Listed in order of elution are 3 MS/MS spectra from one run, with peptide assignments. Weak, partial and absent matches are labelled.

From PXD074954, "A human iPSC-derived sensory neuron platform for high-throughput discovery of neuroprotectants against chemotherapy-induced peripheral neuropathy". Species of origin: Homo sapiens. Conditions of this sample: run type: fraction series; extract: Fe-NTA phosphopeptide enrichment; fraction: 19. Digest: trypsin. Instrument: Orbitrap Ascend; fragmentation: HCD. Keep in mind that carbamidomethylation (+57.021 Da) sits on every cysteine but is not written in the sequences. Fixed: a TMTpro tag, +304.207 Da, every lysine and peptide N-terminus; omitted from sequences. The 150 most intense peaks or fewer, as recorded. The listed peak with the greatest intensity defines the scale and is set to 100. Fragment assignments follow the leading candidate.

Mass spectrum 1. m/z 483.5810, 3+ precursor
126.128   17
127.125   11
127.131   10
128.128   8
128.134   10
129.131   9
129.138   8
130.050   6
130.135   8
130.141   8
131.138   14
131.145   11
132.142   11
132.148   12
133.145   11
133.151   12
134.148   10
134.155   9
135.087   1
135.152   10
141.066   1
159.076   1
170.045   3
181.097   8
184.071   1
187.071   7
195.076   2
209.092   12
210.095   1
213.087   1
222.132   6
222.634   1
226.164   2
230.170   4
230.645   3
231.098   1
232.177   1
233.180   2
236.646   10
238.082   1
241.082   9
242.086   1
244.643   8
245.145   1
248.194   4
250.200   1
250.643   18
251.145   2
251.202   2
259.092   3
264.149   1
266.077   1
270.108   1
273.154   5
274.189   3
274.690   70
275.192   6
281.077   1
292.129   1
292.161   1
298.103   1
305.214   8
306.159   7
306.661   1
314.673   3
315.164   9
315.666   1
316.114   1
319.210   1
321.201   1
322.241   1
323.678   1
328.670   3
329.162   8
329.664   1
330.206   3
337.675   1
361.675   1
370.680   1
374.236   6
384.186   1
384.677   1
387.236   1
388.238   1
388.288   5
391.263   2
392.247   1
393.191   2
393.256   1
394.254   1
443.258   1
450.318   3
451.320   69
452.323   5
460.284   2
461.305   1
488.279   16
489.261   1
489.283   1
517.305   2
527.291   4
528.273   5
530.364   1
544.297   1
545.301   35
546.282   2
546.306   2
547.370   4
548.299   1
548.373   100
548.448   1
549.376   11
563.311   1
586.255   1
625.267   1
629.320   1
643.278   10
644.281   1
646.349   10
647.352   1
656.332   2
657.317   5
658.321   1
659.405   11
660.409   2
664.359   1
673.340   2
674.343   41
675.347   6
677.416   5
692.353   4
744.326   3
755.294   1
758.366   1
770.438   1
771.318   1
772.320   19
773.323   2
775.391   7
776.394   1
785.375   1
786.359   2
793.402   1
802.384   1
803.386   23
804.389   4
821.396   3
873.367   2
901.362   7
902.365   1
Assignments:
y2: 548.373
y2++: 274.690
y1: 451.320
b4-H3PO4: 674.343
b3-H3PO4: 545.301
b5-H3PO4: 803.386
b4: 772.320
reporter ion: 126.128
b2-H3PO4: 488.279
reporter ion: 131.138
reporter ion: 133.151
reporter ion: 132.148
reporter ion: 131.145
reporter ion: 132.142
reporter ion: 133.145
reporter ion: 127.125
y3-H2O: 659.405
y2 M+1: 549.376
reporter ion: 135.152
reporter ion: 127.131
reporter ion: 134.148
b3: 643.278
reporter ion: 128.134
reporter ion: 134.155
reporter ion: 129.131
int EE-H2O: 241.082
reporter ion: 128.128
reporter ion: 130.135
reporter ion: 129.138
tag ion: 305.214
reporter ion: 130.141
int GE: 187.071
b5: 901.362
y2++ M+1: 275.192
b4-H3PO4 M+1: 675.347
y1 M+1: 452.323
y3: 677.416
b5-H3PO4 M+1: 804.389
int EE: 259.092
a4: 744.326
y3-H2O++: 330.206
b4 M+1: 773.323
b3-H3PO4 M+1: 546.306
y1++: 226.164
a5: 873.367
y3-H2O M+1: 660.409
int GE-CO: 159.076
int GEE-H2O: 298.103
b4-NH3: 755.294
b3 M+1: 644.281
b2: 586.255
b5 M+1: 902.365
int GEE: 316.114
b2-H3PO4 M+1: 489.283
b3-H2O: 625.267
y2-H2O: 530.364
y6++: 489.261
int EE-CO: 231.098
int EE-H2O M+1: 242.086
Call: S(ph)NGEEPK
Confidence in the match: 99%
Modifications: phosphorylation on S1 | Elemental formula: C46[13C]14H100N11[15N]4O23P | Mass error: +0.4 ppm | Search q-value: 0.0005 | Observed mass: 1447.721 Da

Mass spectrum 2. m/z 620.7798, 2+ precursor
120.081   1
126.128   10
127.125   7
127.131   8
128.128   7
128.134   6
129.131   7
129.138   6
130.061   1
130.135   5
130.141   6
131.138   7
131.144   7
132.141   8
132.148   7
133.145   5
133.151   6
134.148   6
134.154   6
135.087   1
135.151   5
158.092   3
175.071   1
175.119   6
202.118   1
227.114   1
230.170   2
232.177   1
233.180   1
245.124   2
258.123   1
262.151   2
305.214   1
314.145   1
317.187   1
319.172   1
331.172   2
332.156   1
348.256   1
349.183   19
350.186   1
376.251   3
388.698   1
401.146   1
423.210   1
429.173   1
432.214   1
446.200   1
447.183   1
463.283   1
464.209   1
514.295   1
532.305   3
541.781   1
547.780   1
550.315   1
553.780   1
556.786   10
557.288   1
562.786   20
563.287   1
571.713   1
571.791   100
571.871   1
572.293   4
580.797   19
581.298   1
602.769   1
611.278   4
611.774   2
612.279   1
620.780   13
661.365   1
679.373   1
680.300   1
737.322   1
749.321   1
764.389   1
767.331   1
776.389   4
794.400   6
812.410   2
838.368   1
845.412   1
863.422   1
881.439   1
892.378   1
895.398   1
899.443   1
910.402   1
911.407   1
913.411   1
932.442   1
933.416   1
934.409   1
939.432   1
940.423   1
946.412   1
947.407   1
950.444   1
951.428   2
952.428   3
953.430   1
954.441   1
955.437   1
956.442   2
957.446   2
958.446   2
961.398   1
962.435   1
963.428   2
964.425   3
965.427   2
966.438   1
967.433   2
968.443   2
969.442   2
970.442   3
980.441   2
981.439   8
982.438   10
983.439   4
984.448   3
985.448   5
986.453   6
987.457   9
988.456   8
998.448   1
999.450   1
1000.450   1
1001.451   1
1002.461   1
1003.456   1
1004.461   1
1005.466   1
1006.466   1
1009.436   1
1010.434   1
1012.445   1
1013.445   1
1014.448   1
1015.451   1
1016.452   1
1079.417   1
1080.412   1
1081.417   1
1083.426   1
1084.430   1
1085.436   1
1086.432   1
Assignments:
p-H3PO4++: 571.791
y3: 349.183
p++: 620.780
reporter ion: 126.128
reporter ion: 132.141
reporter ion: 127.131
reporter ion: 131.144
reporter ion: 129.131
reporter ion: 128.128
reporter ion: 131.138
reporter ion: 127.125
reporter ion: 132.148
reporter ion: 130.141
reporter ion: 134.154
reporter ion: 133.151
reporter ion: 128.134
b5-H3PO4: 794.400
y1: 175.119
reporter ion: 134.148
reporter ion: 129.138
reporter ion: 135.151
reporter ion: 130.135
reporter ion: 133.145
y5: 611.278
p-H3PO4++ M+1: 572.293
b1: 376.251
b3-H3PO4: 532.305
y1-NH3: 158.092
y2: 262.151
y2-NH3: 245.124
y3-H2O: 331.172
y4: 464.209
b5: 892.378
y7-H3PO4: 767.331
a1: 348.256
b4-H3PO4: 679.373
b6-H3PO4: 881.439
b2: 463.283
y3-NH3: 332.156
y6-H3PO4: 680.300
tag ion: 305.214
y4-NH3: 447.183
immonium F: 120.081
y5 M+1: 612.279
y3 M+1: 350.186
b6-H2O: 961.398
int SS: 175.071
y4-H2O: 446.200
Call: ASS(ph)FDSSR
Confidence in the match: 50%
Other possibilities: AS(ph)SFDSSR (45%)
The peaks do not settle the modification site.
Observed mass: 1239.545 Da

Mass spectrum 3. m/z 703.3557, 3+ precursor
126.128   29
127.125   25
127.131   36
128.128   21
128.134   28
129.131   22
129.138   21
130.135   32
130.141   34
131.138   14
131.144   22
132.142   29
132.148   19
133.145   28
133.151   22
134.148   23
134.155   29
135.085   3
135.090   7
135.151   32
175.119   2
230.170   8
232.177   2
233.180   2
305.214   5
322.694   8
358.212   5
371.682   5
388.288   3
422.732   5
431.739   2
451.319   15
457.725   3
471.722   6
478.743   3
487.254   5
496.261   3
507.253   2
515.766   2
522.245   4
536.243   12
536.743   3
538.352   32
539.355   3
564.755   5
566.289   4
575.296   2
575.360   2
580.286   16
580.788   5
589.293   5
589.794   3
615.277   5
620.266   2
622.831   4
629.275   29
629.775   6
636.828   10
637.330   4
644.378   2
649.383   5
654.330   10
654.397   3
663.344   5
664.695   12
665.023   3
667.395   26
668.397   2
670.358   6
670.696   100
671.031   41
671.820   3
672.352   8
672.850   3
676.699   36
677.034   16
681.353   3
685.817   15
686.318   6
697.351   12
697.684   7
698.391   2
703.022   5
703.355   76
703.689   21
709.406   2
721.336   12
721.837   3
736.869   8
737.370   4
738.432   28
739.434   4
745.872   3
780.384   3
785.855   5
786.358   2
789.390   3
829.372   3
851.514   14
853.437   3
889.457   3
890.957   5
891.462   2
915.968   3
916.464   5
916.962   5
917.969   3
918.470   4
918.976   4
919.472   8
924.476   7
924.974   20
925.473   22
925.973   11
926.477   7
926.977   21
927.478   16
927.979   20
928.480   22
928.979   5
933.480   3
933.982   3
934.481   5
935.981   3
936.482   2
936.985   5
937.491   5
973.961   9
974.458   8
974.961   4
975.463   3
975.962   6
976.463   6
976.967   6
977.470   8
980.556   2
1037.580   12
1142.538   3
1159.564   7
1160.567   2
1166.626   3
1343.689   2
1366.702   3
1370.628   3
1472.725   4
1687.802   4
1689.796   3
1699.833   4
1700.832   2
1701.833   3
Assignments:
p-H3PO4+++: 670.696
p+++: 703.355
p-H3PO4+++ M+1: 671.031
reporter ion: 127.131
reporter ion: 130.141
reporter ion: 130.135
reporter ion: 135.151
y2: 538.352
reporter ion: 126.128
reporter ion: 134.155
reporter ion: 132.142
b8++: 629.275
reporter ion: 133.145
y4: 738.432
reporter ion: 128.134
y3: 667.395
reporter ion: 127.125
reporter ion: 134.148
reporter ion: 129.131
reporter ion: 133.151
reporter ion: 131.144
reporter ion: 128.128
p+++ M+1: 703.689
reporter ion: 129.138
reporter ion: 132.148
b8-H3PO4++: 580.286
b9++: 685.817
y1: 451.319
reporter ion: 131.138
y5: 851.514
b6++: 536.243
y7: 1037.580
p-H2O+++: 697.351
b10++: 721.336
b9-H3PO4++: 636.828
b3-H3PO4++: 322.694
b10-H3PO4++: 672.352
b11-H3PO4++: 736.869
b8-H3PO4: 1159.564
p-H2O+++ M+1: 697.684
b9++ M+1: 686.318
b5++: 471.722
b8++ M+1: 629.775
b11++: 785.855
b4-H3PO4++: 358.212
b6-H3PO4++: 487.254
tag ion: 305.214
b3++: 371.682
b7++: 564.755
b8-H3PO4++ M+1: 580.788
b5-H3PO4++: 422.732
y3-H2O: 649.383
b11-H3PO4: 1472.725
y4 M+1: 739.434
b11-H3PO4++ M+1: 737.370
b9-H3PO4++ M+1: 637.330
b10-H3PO4++ M+1: 672.850
y8: 1166.626
b10++ M+1: 721.837
y10: 1366.702
b12-H3PO4++: 780.384
b12++: 829.372
y2 M+1: 539.355
b9: 1370.628
y12: 1689.796
b6++ M+1: 536.743
b10-H3PO4: 1343.689
b8-H3PO4 M+1: 1160.567
b2: 575.360
b11++ M+1: 786.358
b3-H3PO4: 644.378
b8-H2O++: 620.266
y3 M+1: 668.397
y8-NH3++: 575.296
b7-H3PO4++: 515.766
y6: 980.556
Call: NRS(ph)AEEGELAESK
Confidence in the match: 99%
Modifications: phosphorylation on S3 | Elemental formula: C72[13C]14H145N20[15N]4O34P | Mass error: +0.4 ppm | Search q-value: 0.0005 | Observed mass: 2107.045 Da